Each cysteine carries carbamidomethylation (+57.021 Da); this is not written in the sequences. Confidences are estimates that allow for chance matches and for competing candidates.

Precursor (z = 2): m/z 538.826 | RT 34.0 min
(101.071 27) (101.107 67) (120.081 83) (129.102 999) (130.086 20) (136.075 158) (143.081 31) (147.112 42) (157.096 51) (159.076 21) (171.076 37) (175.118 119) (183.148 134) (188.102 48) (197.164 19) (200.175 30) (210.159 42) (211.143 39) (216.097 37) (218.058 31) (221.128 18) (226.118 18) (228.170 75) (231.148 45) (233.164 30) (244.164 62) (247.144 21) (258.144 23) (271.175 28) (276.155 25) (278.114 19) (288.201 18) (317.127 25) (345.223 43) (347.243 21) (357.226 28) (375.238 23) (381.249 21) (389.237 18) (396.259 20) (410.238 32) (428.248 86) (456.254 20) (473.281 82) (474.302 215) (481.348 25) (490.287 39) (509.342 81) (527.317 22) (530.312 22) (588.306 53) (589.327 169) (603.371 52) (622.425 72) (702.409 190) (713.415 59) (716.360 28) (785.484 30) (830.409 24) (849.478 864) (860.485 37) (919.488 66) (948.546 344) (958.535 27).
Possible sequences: {"KVFIDSVIR": "almost certain, 99%"}
Modified residues: none | Cleavages seen: 7 of 8
Explained peaks: 101.107: a1, 120.081: Imm-F, 175.118: y1, 200.175: a2, 210.159: b2-H2O, 211.143: b2-NH3, 228.170: b2, 247.144: internal VF, 271.175: y2-NH3, 288.201: y2, 347.243: a3, 357.226: b3-H2O, 375.238: b3, 474.302: y4, 530.312: precursor-NH3 2+, 589.327: y5, 702.409: y6, 849.478: y7, 948.546: y8

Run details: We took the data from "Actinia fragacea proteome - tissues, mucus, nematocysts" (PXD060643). Organism of origin: Actinia fragacea. Sample conditions: extract: SDT buffer protein extract, trypsin digest. Digest: trypsin. Acquisition: HCD on Q Exactive HF.